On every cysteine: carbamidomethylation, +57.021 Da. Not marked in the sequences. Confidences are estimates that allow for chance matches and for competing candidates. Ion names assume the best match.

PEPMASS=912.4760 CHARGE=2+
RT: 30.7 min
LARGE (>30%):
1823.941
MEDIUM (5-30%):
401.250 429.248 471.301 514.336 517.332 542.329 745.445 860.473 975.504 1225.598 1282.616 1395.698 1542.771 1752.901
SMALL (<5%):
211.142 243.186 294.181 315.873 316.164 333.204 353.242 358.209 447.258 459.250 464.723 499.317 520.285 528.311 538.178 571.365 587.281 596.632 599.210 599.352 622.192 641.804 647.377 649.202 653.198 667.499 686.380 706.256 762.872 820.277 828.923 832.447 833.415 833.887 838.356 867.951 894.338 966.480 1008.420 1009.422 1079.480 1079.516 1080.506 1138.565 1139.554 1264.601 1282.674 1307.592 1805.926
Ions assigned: 517.33 -> y4 | 745.45 -> y6 +VE | 860.47 -> y7 +D | 975.50 -> y8 +D | 1138.57 -> y9 +Y | 1225.60 -> y10 +S | 1282.62 -> y11 +G | 641.80 -> y11++ | 1395.70 -> y12 +L | 1542.77 -> y13 +F | 1752.90 -> y15 +PI | 429.25 -> b4 | 542.33 -> b5 +L | 599.35 -> b6 +G | 686.38 -> b7 +S | 1079.52 -> b10 +YDD | 1307.59 -> b12 +VE | 499.32 -> y4-H2O | 1264.60 -> y11-H2O | 762.87 -> y13-H2O++ | 867.95 -> y15-H2O++ | 514.34 -> a5 | 1823.94 -> precursor | 211.14 -> internal PI | 358.21 -> internal PIF
Sequences that fit: {"APIFLGSYDDVEEIKK": "99%"}
Mods: none | Molecular formula: C84H130N18O27 | Calculated monoisotopic mass: 1822.9353 Da | Error: +1.2 ppm | Explained intensity: 74% | Precursor neutral mass: 1822.937 Da

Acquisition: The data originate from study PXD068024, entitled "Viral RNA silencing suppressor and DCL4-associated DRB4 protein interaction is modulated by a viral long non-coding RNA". Sampled organism(s): Nicotiana benthamiana. Experimental condition: material: leaf; treatment: TurboID-EYFP-p14 (bait); extract: streptavidin enrichment of biotinylated proteins; dose: 200 µM biotin; time: 40 h post-infiltration plus 6 h biotin; method: timsTOF Pro 2, DDA. Proteins were proteolysed with trypsin.